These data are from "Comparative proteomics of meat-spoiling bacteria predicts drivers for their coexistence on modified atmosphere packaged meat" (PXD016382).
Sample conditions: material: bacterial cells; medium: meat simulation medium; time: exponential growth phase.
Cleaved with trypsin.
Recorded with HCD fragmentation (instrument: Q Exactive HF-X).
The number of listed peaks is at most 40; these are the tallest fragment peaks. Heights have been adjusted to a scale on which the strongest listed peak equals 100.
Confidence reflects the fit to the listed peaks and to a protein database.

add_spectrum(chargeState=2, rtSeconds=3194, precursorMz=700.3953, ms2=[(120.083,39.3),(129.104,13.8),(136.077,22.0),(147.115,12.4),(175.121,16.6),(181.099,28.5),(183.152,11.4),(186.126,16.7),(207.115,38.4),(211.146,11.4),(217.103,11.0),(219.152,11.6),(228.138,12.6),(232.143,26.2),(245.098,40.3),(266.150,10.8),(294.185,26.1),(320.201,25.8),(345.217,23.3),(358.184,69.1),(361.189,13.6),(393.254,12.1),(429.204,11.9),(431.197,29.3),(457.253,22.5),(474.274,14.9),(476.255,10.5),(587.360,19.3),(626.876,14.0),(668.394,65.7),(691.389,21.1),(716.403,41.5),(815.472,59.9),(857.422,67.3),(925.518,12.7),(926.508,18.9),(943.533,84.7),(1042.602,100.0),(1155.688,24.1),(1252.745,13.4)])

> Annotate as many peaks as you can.
175.121 [y1], 232.143 [y2], 361.189 [y3], 474.274 [y4], 587.360 [y5], 716.403 [y6], 815.472 [y7], 943.533 [y8], 1042.602 [y9], 1155.688 [y10], 1252.745 [y11], 626.876 [y11^2+], 245.098 [b2], 358.184 [b3], 457.253 [b4], 926.508 [b8], 925.518 [y8-H2O], 181.099 [b2-CH4SO], 294.185 [b3-CH4SO], 393.254 [b4-CH4SO], 217.103 [a2], 668.394 [prec-CH4SO^2+], 691.389 [prec-H2O^2+], 183.152 [internal-PI-CO], 211.146 [internal-PI], 228.138 [internal-VQ]

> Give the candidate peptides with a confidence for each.
M(ox)PIVQVELLEGR
Est. probability: 0.99

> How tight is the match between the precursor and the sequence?
With a calculated m/z of 700.3843, the error comes to +15.7 ppm.